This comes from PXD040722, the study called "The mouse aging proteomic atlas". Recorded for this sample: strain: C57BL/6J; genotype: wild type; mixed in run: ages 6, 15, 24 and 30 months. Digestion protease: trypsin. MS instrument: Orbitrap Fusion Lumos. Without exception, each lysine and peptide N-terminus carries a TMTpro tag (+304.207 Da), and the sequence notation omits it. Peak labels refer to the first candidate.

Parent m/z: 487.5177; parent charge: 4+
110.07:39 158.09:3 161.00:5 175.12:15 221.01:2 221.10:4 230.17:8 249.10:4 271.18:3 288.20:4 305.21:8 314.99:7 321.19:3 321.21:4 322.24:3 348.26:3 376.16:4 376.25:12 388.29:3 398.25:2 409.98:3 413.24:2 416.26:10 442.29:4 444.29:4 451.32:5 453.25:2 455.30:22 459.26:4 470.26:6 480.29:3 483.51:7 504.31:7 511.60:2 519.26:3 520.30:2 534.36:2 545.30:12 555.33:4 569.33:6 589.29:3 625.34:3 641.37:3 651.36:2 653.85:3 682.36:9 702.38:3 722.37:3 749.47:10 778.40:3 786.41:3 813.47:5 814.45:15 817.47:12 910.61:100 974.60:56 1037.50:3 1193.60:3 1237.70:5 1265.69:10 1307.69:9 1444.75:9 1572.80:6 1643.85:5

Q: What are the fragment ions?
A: y1 +R at 175.12 | y2 +L at 288.20 | y3 +Q at 416.26 | y4 +E at 545.30 | y5 +H at 682.36 | y8 +PEE at 1037.50 | y8^2 at 519.26 | y9 +R at 1193.60 | y10^2 +I at 653.85 | y11^2 +H at 722.37 | y12^2 +Q at 786.41 | b1 +A at 376.25 | b2 +Q at 504.31 | b3 +H at 641.37 | b3^2 at 321.19 | b8 at 1265.69 | y1-17 at 158.09 | y2-17 at 271.18 | y3-18 at 398.25 | a1 at 348.26 | a8 at 1237.70 | immonium H at 110.07 | tag ion at 305.21

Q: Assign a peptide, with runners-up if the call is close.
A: AQHIRPEEHEQLR, 99%

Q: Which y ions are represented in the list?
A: y1, y2, y3, y4, y5, y8, y9, y10, y11 and y12.

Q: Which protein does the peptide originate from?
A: Uveal autoantigen with coiled-coil domains and ankyrin repeats (Uaca, Q8CGB3), residues 681 to 693.